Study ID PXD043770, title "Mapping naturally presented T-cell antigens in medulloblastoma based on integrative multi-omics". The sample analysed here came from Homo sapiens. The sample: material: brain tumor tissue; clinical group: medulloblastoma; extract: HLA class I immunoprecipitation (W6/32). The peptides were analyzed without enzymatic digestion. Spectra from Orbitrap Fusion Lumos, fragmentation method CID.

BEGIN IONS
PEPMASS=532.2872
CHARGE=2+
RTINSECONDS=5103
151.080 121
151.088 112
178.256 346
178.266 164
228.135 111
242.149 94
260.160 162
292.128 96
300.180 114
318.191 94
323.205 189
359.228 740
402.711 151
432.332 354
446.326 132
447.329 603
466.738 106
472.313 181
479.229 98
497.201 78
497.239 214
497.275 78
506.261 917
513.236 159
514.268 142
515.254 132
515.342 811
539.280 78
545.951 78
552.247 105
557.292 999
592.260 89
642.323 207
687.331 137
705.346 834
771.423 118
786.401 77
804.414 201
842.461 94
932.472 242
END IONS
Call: EEVSFIVQL - 99%
Modified residues: none | Theoretical neutral mass: 1062.5597 Da | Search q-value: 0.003 | Protein: Microtubule-associated serine/threonine-protein kinase 3 (MAST3, O60307) | Position in protein: 260-268
Matched peaks:
- y2, 260.160
- y3, 359.228
- y4, 472.313
- b5, 592.260
- b6, 705.346
- b7, 804.414
- b8, 932.472
- y2-H2O, 242.149
- b6-H2O, 687.331
- b7-H2O, 786.401